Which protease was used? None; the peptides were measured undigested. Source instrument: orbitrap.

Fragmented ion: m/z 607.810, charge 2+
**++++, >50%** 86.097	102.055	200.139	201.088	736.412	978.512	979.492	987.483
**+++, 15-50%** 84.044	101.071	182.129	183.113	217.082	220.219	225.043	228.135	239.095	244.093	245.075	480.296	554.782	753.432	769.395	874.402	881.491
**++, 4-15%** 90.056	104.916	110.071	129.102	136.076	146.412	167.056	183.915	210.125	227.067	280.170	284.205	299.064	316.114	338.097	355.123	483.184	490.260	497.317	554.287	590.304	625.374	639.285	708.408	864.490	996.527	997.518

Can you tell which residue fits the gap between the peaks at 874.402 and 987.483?
For a gap of 113.081, the match is leucine or isoleucine (L/I), with residue mass 113.084.

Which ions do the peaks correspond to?
90.056 = y1 +A; 874.402 = y7; 987.483 = y8 +L; 228.135 = b2 +QV; 497.317 = b4 +LR; 625.374 = b5 +Q; 753.432 = b6 +Q; 881.491 = b7 +Q; 996.527 = b8 +D; 201.088 = y2-H2O; 316.114 = y3-H2O; 210.125 = b2-H2O; 480.296 = b4-NH3; 736.412 = b6-NH3; 978.512 = b8-H2O; 979.492 = b8-NH3; 490.260 = b8-NH3^2; 554.287 = b9-H2O^2; 554.782 = b9-NH3^2; 101.071 = a1; 200.139 = a2; 217.082 = int DE-CO; 227.067 = int DE-H2O; 244.093 = int QD; 245.075 = int DE; 84.044 = immonium E-H2O; 86.097 = immonium L/I; 102.055 = immonium E

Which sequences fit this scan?
QVLRQQQDEA
Confidence: 0.99

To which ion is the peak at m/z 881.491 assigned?
m/z: 881.491 | Ion: b7 | Description: the first 7 residues (QVLRQQQ), charge 1+

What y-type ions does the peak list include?
y1, y7 and y8.

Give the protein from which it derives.
FAS-associated factor 2 (FAF2, Q96CS3), residues 287 to 296.